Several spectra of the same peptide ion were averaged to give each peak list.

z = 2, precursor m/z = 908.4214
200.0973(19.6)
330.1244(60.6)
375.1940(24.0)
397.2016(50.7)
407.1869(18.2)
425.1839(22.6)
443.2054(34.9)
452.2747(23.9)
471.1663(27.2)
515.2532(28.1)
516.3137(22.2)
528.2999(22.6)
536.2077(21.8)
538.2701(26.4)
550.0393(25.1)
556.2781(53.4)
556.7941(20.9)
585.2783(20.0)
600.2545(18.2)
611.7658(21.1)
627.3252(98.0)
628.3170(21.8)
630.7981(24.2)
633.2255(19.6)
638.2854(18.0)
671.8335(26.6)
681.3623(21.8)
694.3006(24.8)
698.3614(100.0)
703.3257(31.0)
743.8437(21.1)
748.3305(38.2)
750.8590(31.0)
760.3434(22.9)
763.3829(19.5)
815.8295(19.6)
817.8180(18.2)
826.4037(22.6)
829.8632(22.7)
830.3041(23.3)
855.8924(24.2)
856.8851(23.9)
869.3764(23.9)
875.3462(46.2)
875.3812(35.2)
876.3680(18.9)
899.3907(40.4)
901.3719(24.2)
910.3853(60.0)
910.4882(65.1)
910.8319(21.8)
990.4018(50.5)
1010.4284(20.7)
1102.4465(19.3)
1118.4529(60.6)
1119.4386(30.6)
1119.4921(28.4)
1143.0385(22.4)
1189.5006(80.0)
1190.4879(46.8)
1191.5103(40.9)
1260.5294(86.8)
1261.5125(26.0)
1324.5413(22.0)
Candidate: EAEILAAQDDGGGDALDR (confidence 99%)
PTMs: none
Formula: C73H118N22O32
Intensity explained: 49%
Bond coverage: 9 of 17
Order not fixed by the main ion series: E1-E3, G12-R18
Peaks accounted for: 200.0973 = internal AQ, 330.1244 = b3, 443.2054 = b4, 528.2999 = a5, 538.2701 = b5-H2O, 556.2781 = b5, 627.3252 = b6, 698.3614 = b7, 703.3257 = y7, 743.8437 = y15²⁺, 760.3434 = y8, 826.4037 = b8, 875.3812 = y9, 899.3907 = parent-H2O²⁺, 990.4018 = y10, 1118.4529 = y11, 1119.4386 = y11 isotope, 1189.5006 = y12, 1190.4879 = y12 isotope, 1191.5103 = y12 2nd isotope, 1260.5294 = y13, 1261.5125 = y13 isotope, 1324.5413 = b14-H2O

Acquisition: The sample originates from Zea mays. Fragmentation: CID.